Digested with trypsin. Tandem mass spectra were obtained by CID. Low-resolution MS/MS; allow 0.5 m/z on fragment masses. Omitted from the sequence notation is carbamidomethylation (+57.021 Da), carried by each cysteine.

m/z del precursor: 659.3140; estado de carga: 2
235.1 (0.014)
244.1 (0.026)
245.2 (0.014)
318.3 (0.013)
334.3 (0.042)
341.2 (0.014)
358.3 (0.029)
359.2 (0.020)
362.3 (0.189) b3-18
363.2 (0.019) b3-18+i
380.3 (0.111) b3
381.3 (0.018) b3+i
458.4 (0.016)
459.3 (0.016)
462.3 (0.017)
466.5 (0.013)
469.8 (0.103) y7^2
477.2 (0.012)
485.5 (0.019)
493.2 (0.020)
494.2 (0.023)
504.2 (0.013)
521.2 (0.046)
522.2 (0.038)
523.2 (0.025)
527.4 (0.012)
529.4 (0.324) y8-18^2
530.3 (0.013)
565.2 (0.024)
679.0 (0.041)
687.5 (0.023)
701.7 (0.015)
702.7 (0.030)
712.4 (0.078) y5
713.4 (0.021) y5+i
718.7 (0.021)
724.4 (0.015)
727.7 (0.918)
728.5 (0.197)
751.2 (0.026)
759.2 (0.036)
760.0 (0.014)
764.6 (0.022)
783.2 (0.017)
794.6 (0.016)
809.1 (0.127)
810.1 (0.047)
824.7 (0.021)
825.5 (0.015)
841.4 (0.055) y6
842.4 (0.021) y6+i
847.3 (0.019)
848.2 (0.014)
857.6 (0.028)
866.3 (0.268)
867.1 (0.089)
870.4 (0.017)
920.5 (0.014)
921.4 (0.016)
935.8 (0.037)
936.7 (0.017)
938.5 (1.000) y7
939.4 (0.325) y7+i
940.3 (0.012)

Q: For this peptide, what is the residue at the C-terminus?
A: Arginine [R].

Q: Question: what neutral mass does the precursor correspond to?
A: First m/z − 1.00728, then × 2: 1316.613 Da.

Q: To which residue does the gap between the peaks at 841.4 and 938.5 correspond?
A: The gap amounts to 97.1; the matching residue is proline (P) at residue mass 97.1.

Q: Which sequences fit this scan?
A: ELHPEYSWTR [almost certain, 98%]

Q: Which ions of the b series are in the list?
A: b3.

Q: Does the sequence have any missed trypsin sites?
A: There are none.

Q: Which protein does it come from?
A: Crp/Fnr family transcriptional regulator (B9G79_12310, A0A1Z3N9Y9, Bdellovibrio bacteriovorus), residues 143 to 152.